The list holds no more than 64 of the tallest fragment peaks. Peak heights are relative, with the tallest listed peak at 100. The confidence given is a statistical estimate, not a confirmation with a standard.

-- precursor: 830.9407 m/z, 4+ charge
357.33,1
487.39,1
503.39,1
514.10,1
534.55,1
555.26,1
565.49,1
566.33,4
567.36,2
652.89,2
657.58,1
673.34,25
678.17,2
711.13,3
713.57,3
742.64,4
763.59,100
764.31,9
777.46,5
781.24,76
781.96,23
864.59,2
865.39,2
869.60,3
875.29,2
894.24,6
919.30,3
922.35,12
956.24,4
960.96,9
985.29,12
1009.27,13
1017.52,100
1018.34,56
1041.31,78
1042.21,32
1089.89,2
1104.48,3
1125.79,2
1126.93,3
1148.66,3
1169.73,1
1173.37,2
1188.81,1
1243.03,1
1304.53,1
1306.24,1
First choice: TVAPSTC(cam)SKPTC(pam)PPPELLGGPSVFIFPPKPK
How sure: 0.30
Precursor neutral mass: 3319.734 Da
Assignments: y5 566.33; b12²⁺ 652.89; y19³⁺ 673.34; y6 713.57; y14²⁺ 742.64; b17²⁺ 919.30; y25³⁺ 922.35; y18²⁺ 960.96; y27³⁺ 985.29; y19²⁺ 1009.27; y28³⁺ 1017.52; y29³⁺ 1041.31

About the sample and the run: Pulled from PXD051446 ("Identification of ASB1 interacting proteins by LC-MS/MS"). The material is from Mus musculus. For digestion, trypsin was used. The mass spectrometer used for acquisition was LTQ Orbitrap Velos. Low-resolution MS/MS; allow 0.5 m/z on fragment masses.